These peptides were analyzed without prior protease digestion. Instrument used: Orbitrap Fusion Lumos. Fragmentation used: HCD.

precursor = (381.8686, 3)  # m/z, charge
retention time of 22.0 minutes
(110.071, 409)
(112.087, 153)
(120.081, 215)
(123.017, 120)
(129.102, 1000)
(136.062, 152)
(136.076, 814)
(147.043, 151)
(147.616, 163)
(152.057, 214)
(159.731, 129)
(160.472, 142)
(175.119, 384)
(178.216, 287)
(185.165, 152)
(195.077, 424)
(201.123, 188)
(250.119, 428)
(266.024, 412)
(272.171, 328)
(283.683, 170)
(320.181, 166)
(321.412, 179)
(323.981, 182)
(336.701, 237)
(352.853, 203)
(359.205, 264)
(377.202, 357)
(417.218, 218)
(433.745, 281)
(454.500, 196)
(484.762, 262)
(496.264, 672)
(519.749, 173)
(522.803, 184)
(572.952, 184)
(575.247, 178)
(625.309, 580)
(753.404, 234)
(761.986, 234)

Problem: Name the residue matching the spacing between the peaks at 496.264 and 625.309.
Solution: Spacing 129.045 -> glutamate (E), residue mass 129.043.

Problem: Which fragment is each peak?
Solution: 175.119: y1 | 272.171: y2 | 359.205: y3 | 496.264: y4 | 625.309: y5 | 753.404: y6 | 377.202: y6(2+) | 433.745: y7(2+) | 250.119: a2 | 110.071: Imm-H | 112.087: Imm-R-17 | 136.076: Imm-Y

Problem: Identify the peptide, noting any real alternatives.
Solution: NYIKEHSPR
Confidence: confident

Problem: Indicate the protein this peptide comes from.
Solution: Protein FAM199X (FAM199X, Q6PEV8), residues 246 to 254.

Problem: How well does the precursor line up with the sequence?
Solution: Theoretical m/z 381.8684; mass error +0.6 ppm.

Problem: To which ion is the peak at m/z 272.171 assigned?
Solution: mz=272.171; ion=y2; description=the last 2 residues (PR), charge 1+

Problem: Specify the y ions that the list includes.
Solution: y1, y2, y3, y4, y5, y6 and y7.